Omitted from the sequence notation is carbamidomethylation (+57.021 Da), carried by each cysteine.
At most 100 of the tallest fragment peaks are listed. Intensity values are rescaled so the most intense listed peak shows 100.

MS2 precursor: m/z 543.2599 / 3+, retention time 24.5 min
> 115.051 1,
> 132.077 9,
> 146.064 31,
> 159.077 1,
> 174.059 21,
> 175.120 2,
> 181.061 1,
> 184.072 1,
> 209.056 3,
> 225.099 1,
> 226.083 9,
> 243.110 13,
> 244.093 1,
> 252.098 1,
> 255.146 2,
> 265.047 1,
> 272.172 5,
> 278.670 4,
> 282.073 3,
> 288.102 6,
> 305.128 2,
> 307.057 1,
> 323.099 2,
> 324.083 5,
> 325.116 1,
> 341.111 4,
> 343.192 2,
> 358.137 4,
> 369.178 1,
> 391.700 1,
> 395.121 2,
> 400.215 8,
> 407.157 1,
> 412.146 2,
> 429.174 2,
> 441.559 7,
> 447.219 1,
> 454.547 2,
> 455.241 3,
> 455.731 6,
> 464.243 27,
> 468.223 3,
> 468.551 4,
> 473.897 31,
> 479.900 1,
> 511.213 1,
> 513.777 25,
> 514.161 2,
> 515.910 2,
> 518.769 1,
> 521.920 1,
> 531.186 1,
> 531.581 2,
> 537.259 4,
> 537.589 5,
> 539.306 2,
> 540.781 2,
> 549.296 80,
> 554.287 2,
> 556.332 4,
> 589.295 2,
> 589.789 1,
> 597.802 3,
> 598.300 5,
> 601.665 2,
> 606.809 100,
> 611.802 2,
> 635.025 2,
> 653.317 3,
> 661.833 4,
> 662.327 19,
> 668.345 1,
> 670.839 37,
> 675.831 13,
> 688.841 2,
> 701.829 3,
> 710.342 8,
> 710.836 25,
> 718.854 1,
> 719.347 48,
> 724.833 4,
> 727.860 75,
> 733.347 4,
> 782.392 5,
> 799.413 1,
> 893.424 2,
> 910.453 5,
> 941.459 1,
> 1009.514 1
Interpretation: [Acetyl]-MNQDAVQNERQPR
Confidence: firm
Modified residues: acetylation on the N-terminus | Precursor mass error: +2.8 ppm | Source protein: Photoreceptor-specific nuclear receptor (NR2E3, Q9Y5X4) | Residues: 113-125 | Protein's organism: Homo sapiens | Residues the ladder does not order: R10-Q11
Fragment assignments:
y1: 175.120
y2: 272.172
y4: 556.332
y4 2+: 278.670
y5 2+: 343.192
y6: 799.413
y6 2+: 400.215
y7 2+: 464.243
y8 2+: 513.777
y9 2+: 549.296
y10 2+: 606.809
y11 2+: 670.839
y12 2+: 727.860
b1: 174.059
b2: 288.102
b4: 531.186
y2-NH3: 255.146
y4-NH3: 539.306
y5-NH3: 668.345
y6-NH3: 782.392
y6-NH3 2+: 391.700
y7-NH3: 910.453
y7-H2O 2+: 455.241
y7-NH3 2+: 455.731
y8-NH3: 1009.514
y9-NH3 2+: 540.781
y10-H2O 2+: 597.802
y10-NH3 2+: 598.300
y11-H2O 2+: 661.833
y11-NH3 2+: 662.327
y12-H2O 2+: 718.854
y12-NH3 2+: 719.347
b4-NH3: 514.161
a1: 146.064
precursor-H2O 3+: 537.259
precursor-NH3 3+: 537.589
internal-NQ: 243.110
internal-QD: 244.093
internal-NQD: 358.137
internal-NQDA: 429.174

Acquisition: Sample: Homo sapiens. Fragmented by HCD.